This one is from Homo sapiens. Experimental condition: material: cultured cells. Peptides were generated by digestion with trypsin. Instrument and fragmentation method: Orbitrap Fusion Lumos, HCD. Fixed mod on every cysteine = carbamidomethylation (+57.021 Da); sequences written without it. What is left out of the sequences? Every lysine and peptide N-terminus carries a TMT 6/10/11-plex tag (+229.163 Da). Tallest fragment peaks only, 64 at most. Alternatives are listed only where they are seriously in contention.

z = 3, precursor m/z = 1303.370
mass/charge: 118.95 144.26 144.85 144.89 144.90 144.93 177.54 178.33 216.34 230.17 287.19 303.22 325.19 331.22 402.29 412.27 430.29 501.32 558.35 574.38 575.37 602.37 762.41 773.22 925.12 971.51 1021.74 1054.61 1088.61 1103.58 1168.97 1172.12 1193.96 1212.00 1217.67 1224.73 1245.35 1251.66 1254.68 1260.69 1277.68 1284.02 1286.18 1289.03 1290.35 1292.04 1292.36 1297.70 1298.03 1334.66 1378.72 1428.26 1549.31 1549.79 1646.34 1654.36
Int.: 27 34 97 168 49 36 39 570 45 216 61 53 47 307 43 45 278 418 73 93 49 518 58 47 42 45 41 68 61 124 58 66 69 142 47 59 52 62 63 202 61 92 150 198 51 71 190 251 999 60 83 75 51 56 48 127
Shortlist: {"TVATPLNQVANPNSAIFGGARPREEVVQKEQE": 0.90}
Mods: only the fixed ones | Share of listed intensity explained: 50% | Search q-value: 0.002 | Taxon: Homo sapiens | Neutral mass: 3907.088 Da | Stretches of unproven order: P5-Q8, V9-A10, N11-E24, V26-Q28, K29-E32
Fragment matches:
tag ion: 230.17
a1: 303.22
int. PLN: 325.19
b1: 331.22
a2: 402.29
b2-H2O: 412.27
b2: 430.29
b3: 501.32
a4: 574.38
b4: 602.37
y4: 762.41
b8: 1054.61
y7: 1088.61
y8: 1217.67
b10: 1224.73
prec-NH3 3+: 1297.70
prec-NH3 3+ 13C: 1298.03